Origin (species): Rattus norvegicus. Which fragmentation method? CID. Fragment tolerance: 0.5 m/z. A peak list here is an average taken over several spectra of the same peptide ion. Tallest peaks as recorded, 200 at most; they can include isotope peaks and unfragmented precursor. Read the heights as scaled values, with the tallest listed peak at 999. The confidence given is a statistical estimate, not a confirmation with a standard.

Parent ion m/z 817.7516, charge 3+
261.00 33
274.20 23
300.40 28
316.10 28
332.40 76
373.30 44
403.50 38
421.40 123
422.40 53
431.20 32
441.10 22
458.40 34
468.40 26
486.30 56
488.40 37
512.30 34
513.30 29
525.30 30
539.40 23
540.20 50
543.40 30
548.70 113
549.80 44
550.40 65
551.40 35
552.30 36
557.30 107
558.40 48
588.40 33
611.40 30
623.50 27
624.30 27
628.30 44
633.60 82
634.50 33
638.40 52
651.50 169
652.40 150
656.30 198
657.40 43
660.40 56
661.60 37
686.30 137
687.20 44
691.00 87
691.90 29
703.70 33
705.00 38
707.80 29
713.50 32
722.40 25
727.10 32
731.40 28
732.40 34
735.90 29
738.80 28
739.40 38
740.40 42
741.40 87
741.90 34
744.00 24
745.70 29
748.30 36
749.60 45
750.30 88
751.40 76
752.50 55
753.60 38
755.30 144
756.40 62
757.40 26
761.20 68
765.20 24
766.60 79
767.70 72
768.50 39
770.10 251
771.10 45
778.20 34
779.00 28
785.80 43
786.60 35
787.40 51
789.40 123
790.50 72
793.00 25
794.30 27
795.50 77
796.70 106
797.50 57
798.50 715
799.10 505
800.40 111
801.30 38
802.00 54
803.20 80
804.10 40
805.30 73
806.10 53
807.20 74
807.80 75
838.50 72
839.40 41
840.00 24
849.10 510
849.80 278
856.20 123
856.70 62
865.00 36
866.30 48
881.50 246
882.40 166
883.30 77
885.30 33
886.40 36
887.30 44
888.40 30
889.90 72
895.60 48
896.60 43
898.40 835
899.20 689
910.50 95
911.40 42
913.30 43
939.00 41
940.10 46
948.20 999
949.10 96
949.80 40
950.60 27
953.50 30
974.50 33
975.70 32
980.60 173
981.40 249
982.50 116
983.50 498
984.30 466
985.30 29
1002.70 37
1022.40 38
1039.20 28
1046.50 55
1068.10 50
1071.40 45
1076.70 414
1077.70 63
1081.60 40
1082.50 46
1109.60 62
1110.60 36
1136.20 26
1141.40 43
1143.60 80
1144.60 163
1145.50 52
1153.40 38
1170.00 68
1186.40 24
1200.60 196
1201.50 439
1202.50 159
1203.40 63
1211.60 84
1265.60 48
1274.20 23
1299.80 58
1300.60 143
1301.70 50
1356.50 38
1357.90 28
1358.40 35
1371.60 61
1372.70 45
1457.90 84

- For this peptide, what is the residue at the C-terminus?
  Lysine, i.e. K.

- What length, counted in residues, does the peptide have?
  Its length is 24 residues.

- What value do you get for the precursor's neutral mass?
  The expression (m/z − 1.00728) × 3 evaluates to 2450.233 Da.

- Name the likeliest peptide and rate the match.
  LGEWAVVTGGTDGIGKSYAEELAK
P(correct): 0.99

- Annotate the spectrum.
  948.20 y19(2+); 898.40 y18(2+); 798.50 y16(2+); 849.10 y17(2+); 983.50 y20(2+); 1076.70 y21(2+); 770.10 y15(2+); 656.30 b6; 755.30 b7; 789.40 y16-H2O(2+); 557.30 b5; 910.50 y8; 691.00 y13(2+); 741.40 y14(2+); 633.60 y12(2+); 756.40 b7 13C; 660.40 y6; 486.30 b4; 1265.60 y12; 558.40 b5 13C; 657.40 b6 13C; 911.40 y8 13C

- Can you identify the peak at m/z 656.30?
  The peak at m/z 656.30 belongs to b6, i.e. the first 6 residues (LGEWAV), charge 1+.